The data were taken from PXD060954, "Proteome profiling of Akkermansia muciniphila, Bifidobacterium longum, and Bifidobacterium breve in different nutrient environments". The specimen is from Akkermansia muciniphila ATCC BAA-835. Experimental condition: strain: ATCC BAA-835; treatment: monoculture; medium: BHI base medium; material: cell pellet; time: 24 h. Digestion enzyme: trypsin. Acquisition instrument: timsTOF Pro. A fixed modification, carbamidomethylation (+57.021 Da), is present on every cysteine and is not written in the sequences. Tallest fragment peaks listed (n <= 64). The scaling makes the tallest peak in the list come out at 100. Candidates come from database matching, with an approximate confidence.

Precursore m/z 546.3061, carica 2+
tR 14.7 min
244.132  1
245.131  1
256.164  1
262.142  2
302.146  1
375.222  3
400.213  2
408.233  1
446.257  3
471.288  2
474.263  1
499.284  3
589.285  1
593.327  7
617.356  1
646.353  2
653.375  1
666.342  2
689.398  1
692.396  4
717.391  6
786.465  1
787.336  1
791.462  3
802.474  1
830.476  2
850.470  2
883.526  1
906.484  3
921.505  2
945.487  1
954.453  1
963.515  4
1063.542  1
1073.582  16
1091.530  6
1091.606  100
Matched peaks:
y2 +DK: 262.142
y3 +L: 375.222
y4 +A: 446.257
y5 +F: 593.327
y6 +V: 692.396
y7 +V: 791.462
y8 +D: 906.484
y9 +G: 963.515
b4: 400.213
b5 +V: 499.284
b6 +F: 646.353
b7 +A: 717.391
b8 +L: 830.476
b9 +D: 945.487
y2-H2O: 244.132
a5: 471.288
a7: 689.398
a8: 802.474
prec: 1091.606
First choice: KGDVVFALDK
Probability: 99%
Mods: none | Molecular formula: C50H82N12O15 | Calculated monoisotopic mass: 1090.6023 Da | Intensity explained: 77% | Protein's organism: Akkermansia muciniphila